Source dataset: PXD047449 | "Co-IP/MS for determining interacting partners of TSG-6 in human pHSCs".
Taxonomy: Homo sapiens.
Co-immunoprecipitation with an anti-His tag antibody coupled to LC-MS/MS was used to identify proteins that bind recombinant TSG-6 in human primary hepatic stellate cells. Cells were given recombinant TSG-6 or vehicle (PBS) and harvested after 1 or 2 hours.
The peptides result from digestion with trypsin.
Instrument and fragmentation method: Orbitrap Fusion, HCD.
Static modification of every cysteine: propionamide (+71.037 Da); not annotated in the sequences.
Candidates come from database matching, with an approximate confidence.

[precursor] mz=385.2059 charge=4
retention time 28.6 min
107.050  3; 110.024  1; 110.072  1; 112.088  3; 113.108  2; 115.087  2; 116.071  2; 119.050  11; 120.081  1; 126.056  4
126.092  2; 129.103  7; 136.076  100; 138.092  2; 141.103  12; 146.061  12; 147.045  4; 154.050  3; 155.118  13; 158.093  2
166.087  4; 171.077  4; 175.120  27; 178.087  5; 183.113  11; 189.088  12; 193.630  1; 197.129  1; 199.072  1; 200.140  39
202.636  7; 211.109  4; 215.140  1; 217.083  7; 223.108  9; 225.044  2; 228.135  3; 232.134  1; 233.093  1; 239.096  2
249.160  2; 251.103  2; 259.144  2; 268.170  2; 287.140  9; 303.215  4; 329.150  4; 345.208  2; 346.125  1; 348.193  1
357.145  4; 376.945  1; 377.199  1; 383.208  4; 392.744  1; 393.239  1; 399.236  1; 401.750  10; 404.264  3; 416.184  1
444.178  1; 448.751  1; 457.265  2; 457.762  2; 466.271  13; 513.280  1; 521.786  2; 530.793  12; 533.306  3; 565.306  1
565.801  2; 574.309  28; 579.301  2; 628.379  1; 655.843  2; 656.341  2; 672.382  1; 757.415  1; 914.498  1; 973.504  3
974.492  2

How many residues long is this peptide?
12 amino acid residues.

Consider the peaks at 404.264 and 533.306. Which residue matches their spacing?
Observed difference: 129.042. Matching residue: glutamate (E). Residue mass: 129.043.

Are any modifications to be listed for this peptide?
The answer is no.

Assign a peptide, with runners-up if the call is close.
NIYSEELRETKR
How sure: 0.99

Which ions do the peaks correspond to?
y1 +R: 175.120
y2 +K: 303.215
y3 +T: 404.264
y3++: 202.636
y4 +E: 533.306
y5++ +R: 345.208
y6++ +L: 401.750
y6+++: 268.170
y7++ +E: 466.271
y8++ +E: 530.793
y9++ +S: 574.309
y9+++: 383.208
y10++ +Y: 655.843
b2 +NI: 228.135
y1-NH3: 158.093
y3-H2O++: 193.630
y5-NH3: 672.382
y6-H2O++: 392.744
y6-NH3++: 393.239
y7-H2O++: 457.265
y7-NH3++: 457.762
y8-H2O++: 521.786
y9-H2O++: 565.306
y9-NH3++: 565.801
b2-NH3: 211.109
a2: 200.140
internal-SE-CO: 189.088
internal-SE-H2O: 199.072
internal-SE: 217.083
internal-YS-CO: 223.108
internal-YS-H2O: 233.093
internal-YS: 251.103
internal-SEE: 346.125
internal-ELR: 399.236
Imm-R-NH3: 112.088
Imm-Y: 136.076
y10++ isotope: 656.341

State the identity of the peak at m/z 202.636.
The signal at m/z 202.636 is annotated y3++: the last 3 residues (TKR), charge 2+.

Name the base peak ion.
The peak at m/z 136.076 comes from Imm-Y, that is, the immonium ion of tyrosine.

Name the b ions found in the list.
b2.